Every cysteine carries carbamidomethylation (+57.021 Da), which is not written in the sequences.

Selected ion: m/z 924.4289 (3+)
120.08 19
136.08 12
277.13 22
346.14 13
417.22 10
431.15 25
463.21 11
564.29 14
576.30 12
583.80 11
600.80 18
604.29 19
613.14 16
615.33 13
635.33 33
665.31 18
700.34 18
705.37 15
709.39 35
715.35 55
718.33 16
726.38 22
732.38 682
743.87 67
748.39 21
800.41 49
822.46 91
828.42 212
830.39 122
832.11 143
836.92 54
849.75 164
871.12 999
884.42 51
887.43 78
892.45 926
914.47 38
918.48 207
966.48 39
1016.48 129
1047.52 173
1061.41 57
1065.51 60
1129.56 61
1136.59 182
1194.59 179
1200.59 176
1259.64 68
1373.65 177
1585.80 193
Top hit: SDSNGEDLENFAGAGLFESVPAFQNR, 90%
Modifications: none | Formula: C119H175N33O44 | Intensity explained: 24% | Cleavages seen: 7 of 25 | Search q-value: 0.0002 | Order not fixed by the main ion series: S1-L16, S19-V20, Q24-R26
Identified fragments: 120.08 F immonium, 417.22 y3, 564.29 y4, 635.33 y5, 715.35 y6-17, 732.38 y6, 918.48 y8, 1047.52 y9, 1194.59 y10

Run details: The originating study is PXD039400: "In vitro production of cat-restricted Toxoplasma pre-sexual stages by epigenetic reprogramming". The study covers Homo sapiens and Toxoplasma gondii RH. Experimental condition: strain: RH AP2XII-1 mAID / AP2XI-2 mAID; material: infected human foreskin fibroblast cells; genotype: AP2XII-1 and AP2XI-2 conditional double knockdown (auxin-inducible degron); treatment: indole-3-acetic acid (AP2 depletion); time: 48 h; medium: DMEM with 10% fetal bovine serum. The proteins had been digested by trypsin. Spectra were acquired on Q Exactive HF.